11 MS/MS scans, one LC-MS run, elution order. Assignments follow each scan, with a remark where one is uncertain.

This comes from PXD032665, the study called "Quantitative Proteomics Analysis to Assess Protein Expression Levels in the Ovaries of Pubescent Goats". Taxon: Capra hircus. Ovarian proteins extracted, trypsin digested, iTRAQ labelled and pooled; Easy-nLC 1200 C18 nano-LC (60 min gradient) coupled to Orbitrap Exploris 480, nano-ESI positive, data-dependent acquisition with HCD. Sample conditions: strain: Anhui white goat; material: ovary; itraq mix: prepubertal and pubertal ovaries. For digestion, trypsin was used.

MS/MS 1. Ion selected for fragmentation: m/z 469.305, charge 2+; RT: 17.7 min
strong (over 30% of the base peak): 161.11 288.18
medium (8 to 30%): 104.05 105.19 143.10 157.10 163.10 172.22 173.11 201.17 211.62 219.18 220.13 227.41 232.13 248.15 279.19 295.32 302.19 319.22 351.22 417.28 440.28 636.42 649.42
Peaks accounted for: none
Best hit: no peptide assigned
Neutral mass: 936.595 Da

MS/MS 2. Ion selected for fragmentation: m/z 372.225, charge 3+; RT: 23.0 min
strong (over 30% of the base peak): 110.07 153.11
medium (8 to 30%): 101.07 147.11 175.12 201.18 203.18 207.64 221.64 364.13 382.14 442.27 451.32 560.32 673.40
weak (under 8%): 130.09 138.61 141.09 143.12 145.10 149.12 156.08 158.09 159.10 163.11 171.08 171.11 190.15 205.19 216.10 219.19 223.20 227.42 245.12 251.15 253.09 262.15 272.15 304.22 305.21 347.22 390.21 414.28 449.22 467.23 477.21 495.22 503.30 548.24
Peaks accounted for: 175.12 y1 +R; 262.15 y2 +S; 390.21 y3 +Q; 503.30 y4 +L; 560.32 y5 +G; 673.40 y6 +L; 442.27 b1 +(itraq8)-H; 221.64 b1^2; 158.09 y1-NH3; 245.12 y2-NH3; 272.15 y5-NH3^2; 414.28 a1; 143.12 internal-LG-CO; 171.11 internal-LG; 216.10 internal-QS; 101.07 Q immonium; 110.07 H immonium
Best hit: (itraq8)-HLGLQSR
Estimated confidence: good
Alternatives: none
Neutral mass: 1113.653 Da; Residues the ladder does not order: none

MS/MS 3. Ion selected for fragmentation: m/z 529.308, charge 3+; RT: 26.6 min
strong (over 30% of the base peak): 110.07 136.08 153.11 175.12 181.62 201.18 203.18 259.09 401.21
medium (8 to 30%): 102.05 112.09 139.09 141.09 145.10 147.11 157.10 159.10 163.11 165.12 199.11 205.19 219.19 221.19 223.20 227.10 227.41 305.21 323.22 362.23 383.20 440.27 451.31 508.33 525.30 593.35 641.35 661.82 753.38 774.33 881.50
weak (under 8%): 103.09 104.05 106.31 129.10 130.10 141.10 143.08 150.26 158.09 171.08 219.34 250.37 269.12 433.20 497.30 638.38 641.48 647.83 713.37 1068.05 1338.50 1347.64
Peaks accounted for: 175.12 y1 +R; 401.21 y3 +PE; 362.23 b1 +(itraq8)-G; 525.30 b2 +Y; 638.38 b3 +L; 593.35 b5^2 +K(itraq8)D; 158.09 y1-NH3; 383.20 y3-H2O; 497.30 a2; 102.05 E immonium; 112.09 R-NH3 immonium; 136.08 Y immonium; 305.21 whole tag
Best hit: (itraq8)-GYLK(itraq8)DPER
Estimated confidence: tentative
Alternatives: none
Neutral mass: 1584.902 Da

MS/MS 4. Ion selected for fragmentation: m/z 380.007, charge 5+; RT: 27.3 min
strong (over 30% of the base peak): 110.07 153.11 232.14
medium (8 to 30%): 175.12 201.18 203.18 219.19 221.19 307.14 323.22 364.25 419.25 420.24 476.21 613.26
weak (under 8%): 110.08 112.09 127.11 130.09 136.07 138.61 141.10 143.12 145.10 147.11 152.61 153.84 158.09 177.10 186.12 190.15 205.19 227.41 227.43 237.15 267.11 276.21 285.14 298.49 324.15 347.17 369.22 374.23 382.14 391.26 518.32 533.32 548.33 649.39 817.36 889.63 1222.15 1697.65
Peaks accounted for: none
Best hit: not identified
Neutral mass: 1894.999 Da

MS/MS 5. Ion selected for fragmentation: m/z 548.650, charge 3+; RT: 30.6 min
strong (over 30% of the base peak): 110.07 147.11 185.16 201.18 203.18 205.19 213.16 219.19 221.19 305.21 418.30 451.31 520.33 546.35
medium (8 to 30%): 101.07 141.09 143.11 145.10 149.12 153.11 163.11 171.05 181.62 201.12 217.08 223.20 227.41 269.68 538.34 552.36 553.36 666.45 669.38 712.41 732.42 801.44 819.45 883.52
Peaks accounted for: 451.31 y1 +K(itraq8); 538.34 y2 +S; 269.68 y2^2; 712.41 y4 +SS; 418.30 b1 +(itraq8)-L; 546.35 b2 +Q; 732.42 b4 +EG; 819.45 b5 +S; 520.33 y2-H2O; 801.44 b5-H2O; 101.07 Q immonium; 305.21 whole tag
Best hit: (itraq8)-LQEGSLSSSK(itraq8)
Estimated confidence: good
Alternatives: none
Neutral mass: 1642.928 Da; Residues the ladder does not order: E3-G4

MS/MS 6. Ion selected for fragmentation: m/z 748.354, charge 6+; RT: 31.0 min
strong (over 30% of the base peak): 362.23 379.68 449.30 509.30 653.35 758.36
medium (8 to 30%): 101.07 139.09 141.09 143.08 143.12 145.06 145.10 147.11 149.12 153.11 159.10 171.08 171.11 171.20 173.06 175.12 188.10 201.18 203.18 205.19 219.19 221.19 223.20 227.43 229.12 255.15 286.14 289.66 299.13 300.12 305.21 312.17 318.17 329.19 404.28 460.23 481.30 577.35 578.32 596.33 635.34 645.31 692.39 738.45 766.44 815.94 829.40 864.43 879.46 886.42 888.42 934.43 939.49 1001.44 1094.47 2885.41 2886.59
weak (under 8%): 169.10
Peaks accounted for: none
Best hit: no peptide assigned
Neutral mass: 4484.080 Da

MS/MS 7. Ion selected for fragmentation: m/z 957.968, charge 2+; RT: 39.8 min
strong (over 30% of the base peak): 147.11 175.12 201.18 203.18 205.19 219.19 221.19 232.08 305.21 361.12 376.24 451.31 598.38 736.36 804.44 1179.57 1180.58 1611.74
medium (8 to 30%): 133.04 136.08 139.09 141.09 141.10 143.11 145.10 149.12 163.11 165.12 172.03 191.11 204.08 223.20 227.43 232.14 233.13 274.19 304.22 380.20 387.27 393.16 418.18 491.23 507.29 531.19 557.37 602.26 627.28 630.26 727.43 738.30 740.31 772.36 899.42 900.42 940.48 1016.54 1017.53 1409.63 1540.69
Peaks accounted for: 175.12 y1 +R; 274.19 y2 +V; 387.27 y3 +L; 557.37 y5 +AV; 804.44 y7 +SC(cam); 1179.57 y10 +YPD; 376.24 b1 +(itraq8)-A; 507.29 b2 +M; 736.36 b4 +ND; 899.42 b5 +Y; 361.12 internal-MND; 418.18 internal-SC(cam)AV; 630.26 internal-PDSC(cam)AV; 133.04 C(cam) immonium; 136.08 Y immonium; 305.21 whole tag
Best hit: (itraq8)-AMNDYPDSC(cam)AVLVR
Estimated confidence: firm
Alternatives: none
Neutral mass: 1913.921 Da; Residues the ladder does not order: N3-D4, P6-D7, S8-C9, A10-V11

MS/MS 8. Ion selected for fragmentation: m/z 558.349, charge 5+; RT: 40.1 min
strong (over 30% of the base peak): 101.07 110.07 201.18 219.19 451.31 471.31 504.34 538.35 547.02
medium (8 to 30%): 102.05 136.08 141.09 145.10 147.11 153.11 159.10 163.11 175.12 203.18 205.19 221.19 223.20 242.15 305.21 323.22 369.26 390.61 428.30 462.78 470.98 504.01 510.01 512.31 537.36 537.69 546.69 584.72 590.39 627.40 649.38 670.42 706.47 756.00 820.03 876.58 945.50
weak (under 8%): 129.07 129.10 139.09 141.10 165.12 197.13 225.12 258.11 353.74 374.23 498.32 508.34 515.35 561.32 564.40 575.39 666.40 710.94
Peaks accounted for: 451.31 y1 +K(itraq8); 538.35 y2 +S; 666.40 y3 +Q; 369.26 b1^2 +(itraq8)-K(itraq8); 390.61 b2^3 +K(itraq8); 428.30 b3^3 +L; 706.47 b4^2 +E; 471.31 b4^3; 756.00 b5^2 +V; 504.34 b5^3; 820.03 b6^2 +Q; 547.02 b6^3; 876.58 b7^2 +L; 584.72 b7^3; 627.40 b8^3 +Q; 670.42 b9^3 +E; 649.38 y3-NH3; 242.15 internal-QL; 258.11 internal-QE; 101.07 Q immonium; 102.05 E immonium
Best hit: (itraq8)-K(itraq8)K(itraq8)LEVQLQELQSK(itraq8)
Estimated confidence: firm
Alternatives: none
Neutral mass: 2786.709 Da; Residues the ladder does not order: none

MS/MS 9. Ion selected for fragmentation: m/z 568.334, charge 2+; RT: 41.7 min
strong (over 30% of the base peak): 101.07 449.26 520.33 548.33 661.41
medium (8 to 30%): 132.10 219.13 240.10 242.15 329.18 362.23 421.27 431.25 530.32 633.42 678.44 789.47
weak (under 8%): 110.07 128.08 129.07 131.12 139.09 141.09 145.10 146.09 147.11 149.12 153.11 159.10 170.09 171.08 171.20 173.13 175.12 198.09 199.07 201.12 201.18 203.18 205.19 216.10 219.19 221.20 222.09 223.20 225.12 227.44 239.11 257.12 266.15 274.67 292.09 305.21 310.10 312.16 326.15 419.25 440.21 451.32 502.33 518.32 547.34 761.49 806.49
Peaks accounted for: 132.10 y1 +L; 219.13 y2 +S; 362.23 b1 +(itraq8)-G; 449.26 b2 +S; 548.33 b3 +V; 661.41 b4 +L; 789.47 b5 +Q; 201.12 y2-H2O; 329.18 y3-H2O; 431.25 b2-H2O; 530.32 b3-H2O; 421.27 a2; 520.33 a3; 633.42 a4; 216.10 internal-QS; 101.07 Q immonium; 305.21 whole tag
Best hit: (itraq8)-GSVLQQSL
Estimated confidence: good
Alternatives: none
Neutral mass: 1134.653 Da; Residues the ladder does not order: none

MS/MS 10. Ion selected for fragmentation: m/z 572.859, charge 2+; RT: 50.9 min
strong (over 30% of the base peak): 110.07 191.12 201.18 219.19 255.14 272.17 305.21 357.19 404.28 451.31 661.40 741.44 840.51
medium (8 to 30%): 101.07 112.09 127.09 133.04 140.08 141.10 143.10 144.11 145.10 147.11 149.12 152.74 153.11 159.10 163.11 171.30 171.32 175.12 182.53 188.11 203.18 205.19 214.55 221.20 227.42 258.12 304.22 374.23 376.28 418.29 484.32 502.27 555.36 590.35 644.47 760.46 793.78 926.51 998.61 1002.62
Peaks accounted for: 175.12 y1 +R; 272.17 y2 +P; 484.32 y4 +VL; 555.36 y5 +A; 741.44 y6 +W; 404.28 b1 +(itraq8)-V; 590.35 b2 +W; 661.40 b3 +A; 760.46 b4 +V; 255.14 y2-NH3; 376.28 a1; 357.19 internal-WAV; 112.09 R-NH3 immonium; 305.21 whole tag
Best hit: (itraq8)-VWAVLPR
Estimated confidence: fair
Alternatives: none
Neutral mass: 1143.703 Da

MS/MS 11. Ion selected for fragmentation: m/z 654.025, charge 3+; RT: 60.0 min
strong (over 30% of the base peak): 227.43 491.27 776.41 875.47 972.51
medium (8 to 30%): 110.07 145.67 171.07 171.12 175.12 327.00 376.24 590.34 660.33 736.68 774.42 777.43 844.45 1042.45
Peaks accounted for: 175.12 y1 +R; 660.33 y5; 844.45 y7 +AL; 972.51 y9 +GA; 376.24 b1 +(itraq8)-A; 491.27 b2 +D; 590.34 b3 +V; 776.41 b5 +AD; 875.47 b6 +V
Best hit: (itraq8)-ADVADVLGAALEELNR
Estimated confidence: firm
Alternatives: none
Neutral mass: 1959.053 Da; Residues the ladder does not order: A4-D5, G8-A9, A10-L11, E12-N15